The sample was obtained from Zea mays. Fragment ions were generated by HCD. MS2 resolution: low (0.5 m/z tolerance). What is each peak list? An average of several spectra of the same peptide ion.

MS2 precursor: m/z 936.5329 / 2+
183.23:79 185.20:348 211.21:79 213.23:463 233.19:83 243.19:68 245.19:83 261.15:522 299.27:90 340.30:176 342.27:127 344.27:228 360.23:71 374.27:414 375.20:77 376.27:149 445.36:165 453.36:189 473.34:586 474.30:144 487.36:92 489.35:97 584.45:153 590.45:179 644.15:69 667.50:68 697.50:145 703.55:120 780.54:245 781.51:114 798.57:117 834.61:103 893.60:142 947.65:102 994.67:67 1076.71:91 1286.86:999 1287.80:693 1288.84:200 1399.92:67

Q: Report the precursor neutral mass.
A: The m/z less the proton mass (1.00728), all multiplied by 2, is 1871.051 Da.

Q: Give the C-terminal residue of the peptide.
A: It is lysine (K).

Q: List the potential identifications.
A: VIMEIPLELMLTITQK (confidence 99%)

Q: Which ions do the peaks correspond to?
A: 376.27 y3; 489.35 y4; 590.45 y5; 703.55 y6; 834.61 y7; 947.65 y8; 1076.71 y9; 1286.86 y11; 644.15 y11++; 1399.92 y12; 213.23 b2; 344.27 b3; 473.34 b4; 185.20 a2; 445.36 a4; 474.30 b4 isotope; 1287.80 y11 isotope

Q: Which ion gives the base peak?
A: The ion at m/z 1286.86 is y11, corresponding to the last 11 residues (PLELMLTITQK), charge 1+.

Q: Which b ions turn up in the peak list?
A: b2, b3 and b4.

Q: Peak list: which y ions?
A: y3, y4, y5, y6, y7, y8, y9, y11 and y12.